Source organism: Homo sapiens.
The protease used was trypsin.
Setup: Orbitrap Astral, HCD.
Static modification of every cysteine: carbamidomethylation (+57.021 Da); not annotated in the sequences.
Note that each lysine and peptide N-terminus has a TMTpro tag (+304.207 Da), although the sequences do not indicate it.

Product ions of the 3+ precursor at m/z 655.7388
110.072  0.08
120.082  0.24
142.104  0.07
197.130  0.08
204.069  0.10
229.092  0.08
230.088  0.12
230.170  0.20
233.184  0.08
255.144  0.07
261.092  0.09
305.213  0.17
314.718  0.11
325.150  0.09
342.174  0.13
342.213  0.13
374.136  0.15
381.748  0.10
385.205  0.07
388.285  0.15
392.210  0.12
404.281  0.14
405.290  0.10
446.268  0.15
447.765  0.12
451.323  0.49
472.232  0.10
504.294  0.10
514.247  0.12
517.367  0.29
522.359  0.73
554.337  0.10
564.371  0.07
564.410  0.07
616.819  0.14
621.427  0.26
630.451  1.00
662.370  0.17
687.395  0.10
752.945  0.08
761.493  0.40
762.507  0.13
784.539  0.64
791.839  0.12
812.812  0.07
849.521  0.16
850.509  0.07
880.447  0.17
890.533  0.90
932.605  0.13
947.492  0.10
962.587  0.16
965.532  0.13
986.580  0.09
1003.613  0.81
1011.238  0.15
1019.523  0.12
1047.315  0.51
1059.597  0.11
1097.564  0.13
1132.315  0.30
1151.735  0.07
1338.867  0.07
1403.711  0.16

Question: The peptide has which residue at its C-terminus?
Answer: It is lysine (K).

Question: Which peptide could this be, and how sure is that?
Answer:
1. VLIMELINNVAK (0.99)

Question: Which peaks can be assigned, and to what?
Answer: 229.092 -> NN internal | 261.092 -> ME internal | 305.213 -> whole tag | 404.281 -> b_1 | 451.323 -> y_1 | 517.367 -> b_2 | 522.359 -> y_2 | 621.427 -> y_3 | 630.451 -> b_3 | 761.493 -> b_4 | 849.521 -> y_5 | 890.533 -> b_5 | 962.587 -> y_6 | 1003.613 -> b_6

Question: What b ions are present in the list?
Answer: b1, b2, b3, b4, b5 and b6.

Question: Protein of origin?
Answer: ATP synthase F(1) complex subunit beta, mitochondrial (ATP5F1B, P06576), residues 214 to 225.